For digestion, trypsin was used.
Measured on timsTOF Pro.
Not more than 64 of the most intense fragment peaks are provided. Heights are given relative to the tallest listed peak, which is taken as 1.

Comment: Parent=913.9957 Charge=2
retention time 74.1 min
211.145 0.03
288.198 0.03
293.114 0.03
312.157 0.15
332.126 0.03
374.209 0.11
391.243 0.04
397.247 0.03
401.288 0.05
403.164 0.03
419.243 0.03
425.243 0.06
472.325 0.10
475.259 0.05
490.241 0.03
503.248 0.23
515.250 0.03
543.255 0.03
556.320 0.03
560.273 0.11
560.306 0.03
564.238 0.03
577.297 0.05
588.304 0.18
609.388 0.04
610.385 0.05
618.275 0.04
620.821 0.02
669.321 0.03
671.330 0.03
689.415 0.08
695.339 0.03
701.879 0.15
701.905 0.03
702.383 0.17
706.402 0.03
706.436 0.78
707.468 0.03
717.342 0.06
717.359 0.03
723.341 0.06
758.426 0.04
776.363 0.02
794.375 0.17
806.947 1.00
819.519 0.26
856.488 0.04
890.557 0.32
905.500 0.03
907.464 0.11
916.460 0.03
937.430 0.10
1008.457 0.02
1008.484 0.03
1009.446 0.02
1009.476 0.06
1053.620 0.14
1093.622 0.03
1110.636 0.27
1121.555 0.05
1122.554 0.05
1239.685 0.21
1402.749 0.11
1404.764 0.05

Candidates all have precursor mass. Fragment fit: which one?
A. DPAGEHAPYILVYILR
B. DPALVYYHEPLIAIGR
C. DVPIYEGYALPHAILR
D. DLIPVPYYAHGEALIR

The answer is C. b and y ion matches: 3 for A, 1 for B, 21 for C and 4 for D.

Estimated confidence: very high
Explained peaks:
y(3): 401.288
y(4): 472.325
y(5): 609.388
y(6): 706.436
y(7): 819.519
y(8): 890.557
y(9): 1053.620
y(10): 1110.636
y(11): 1239.685
y(12): 1402.749
y(12)^2+: 701.879
y(13)^2+: 758.426
y(14)^2+: 806.947
y(15)^2+: 856.488
b(3): 312.157
b(4): 425.243
b(5): 588.304
b(6): 717.342
b(8): 937.430
b(9): 1008.457
b(10): 1121.555
y(6)-NH3: 689.415
y(10)-NH3: 1093.622
a(4): 397.247
a(5): 560.306
internal PI: 211.145
internal YE: 293.114
internal PIY: 374.209
internal ALPH: 419.243
internal PIYE: 503.248
internal PIYEG: 560.273
internal PIYEGY: 723.341
y(12)^2+ iso1: 702.383
b(10) iso1: 1122.554